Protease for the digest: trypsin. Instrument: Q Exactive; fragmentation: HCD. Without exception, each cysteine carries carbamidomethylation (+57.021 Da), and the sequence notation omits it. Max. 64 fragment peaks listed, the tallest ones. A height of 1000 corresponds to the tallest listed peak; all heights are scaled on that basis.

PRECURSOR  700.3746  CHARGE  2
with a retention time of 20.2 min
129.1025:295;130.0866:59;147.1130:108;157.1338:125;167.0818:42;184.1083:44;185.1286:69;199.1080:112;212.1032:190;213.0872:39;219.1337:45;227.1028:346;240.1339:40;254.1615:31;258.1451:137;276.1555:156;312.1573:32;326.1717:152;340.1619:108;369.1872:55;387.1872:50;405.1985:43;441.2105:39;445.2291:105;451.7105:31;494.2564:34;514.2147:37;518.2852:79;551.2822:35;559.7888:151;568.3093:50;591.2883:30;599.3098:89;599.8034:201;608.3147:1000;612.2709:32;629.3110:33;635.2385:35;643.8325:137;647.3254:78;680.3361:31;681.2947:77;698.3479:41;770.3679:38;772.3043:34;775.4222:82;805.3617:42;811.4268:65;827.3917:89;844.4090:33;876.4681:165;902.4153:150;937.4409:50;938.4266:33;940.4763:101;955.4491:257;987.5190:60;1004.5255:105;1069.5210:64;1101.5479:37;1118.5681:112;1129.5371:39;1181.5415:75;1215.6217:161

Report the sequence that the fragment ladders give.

The precursor has m/z 700.3746 and charge 2+, which gives a neutral mass of 1398.735 Da.

Here is the y series, read from the C-terminus and starting from water plus a proton (19.018):
y1 147.1130: +128.0952 = K
y2 276.1555: +129.0425 = E
y3 405.1985: +129.0430 = E
y4 518.2852: +113.0867 = L/I
y5 647.3254: +129.0402 = E
y6 775.4222: +128.0968 = K
y7 876.4681: +101.0459 = T
y8 1004.5255: +128.0574 = Q
y9 1118.5681: +114.0426 = N
y10 1215.6217: +97.0536 = P
What is left from the last y ion to MH+: 184.12 = a gap consistent with A + L/I

The steps fix [184.12]PNQTKELEEK, where a mass stands for residues that they leave open. L is written for L/I.

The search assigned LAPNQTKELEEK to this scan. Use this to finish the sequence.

184.12 = LA (calculated 184.121)
Total: 1398.735 Da calculated, 1398.735 Da from the precursor.

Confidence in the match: high, 99%
Fragment annotation:
| m/z | ion |
|---|---|
| 608.3147 | y10²⁺ |
| 129.1025 | y1-H2O |
| 599.8034 | y10-NH3²⁺ |
| 212.1032 | int PN |
| 876.4681 | y7 |
| 1215.6217 | y10 |
| 276.1555 | y2 |
| 559.7888 | y9²⁺ |
| 258.1451 | y2-H2O |
| 643.8325 | y11²⁺ |
| 157.1338 | a2 |
| 1118.5681 | y9 |
| 147.1130 | y1 |
| 340.1619 | int PNQ |
| 1004.5255 | y8 |
| 599.3098 | y10-H2O²⁺ |
| 775.4222 | y6 |
| 518.2852 | y4 |
| 647.3254 | y5 |
| 185.1286 | b2 |
| 130.0866 | y1-NH3 |
| 387.1872 | y3-H2O |
| 184.1083 | int PN-CO |
| 405.1985 | y3 |
| 698.3479 | int PNQTKE |
| 441.2105 | int PNQT |
| 1101.5479 | y9-NH3 |
| 494.2564 | y8-NH3²⁺ |
| 629.3110 | y5-H2O |